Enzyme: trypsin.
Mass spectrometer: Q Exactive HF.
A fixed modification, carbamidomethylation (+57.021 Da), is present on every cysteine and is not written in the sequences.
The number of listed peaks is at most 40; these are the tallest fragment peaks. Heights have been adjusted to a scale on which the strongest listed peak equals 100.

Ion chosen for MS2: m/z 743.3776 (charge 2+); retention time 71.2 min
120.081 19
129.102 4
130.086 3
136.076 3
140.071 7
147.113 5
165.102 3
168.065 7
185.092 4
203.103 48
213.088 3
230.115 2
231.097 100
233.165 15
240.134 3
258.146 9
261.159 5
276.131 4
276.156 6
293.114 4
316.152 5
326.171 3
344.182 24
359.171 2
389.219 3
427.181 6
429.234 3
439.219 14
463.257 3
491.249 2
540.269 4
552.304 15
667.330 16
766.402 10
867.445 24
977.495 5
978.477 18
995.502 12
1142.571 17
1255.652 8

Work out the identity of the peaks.
147.113	y1 +K
276.156	y2 +E
439.219	y3 +Y
552.304	y4 +L
667.330	y5 +D
766.402	y6 +V
867.445	y7 +T
995.502	y8 +Q
1142.571	y9 +F
1255.652	y10 +L
231.097	b2 +TE
344.182	b3 +L
491.249	b4 +F
129.102	y1-H2O
130.086	y1-NH3
258.146	y2-H2O
977.495	y8-H2O
978.477	y8-NH3
213.088	b2-H2O
326.171	b3-H2O
203.103	a2
463.257	a4
230.115	internal QT
233.165	internal LF-CO
261.159	internal LF
293.114	internal YE
316.152	internal TVD
389.219	internal LFQ
429.234	internal TVDL
120.081	imm(F)
136.076	imm(Y)

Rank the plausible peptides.
TELFQTVDLYEK [firm]

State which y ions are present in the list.
y1, y2, y3, y4, y5, y6, y7, y8, y9 and y10.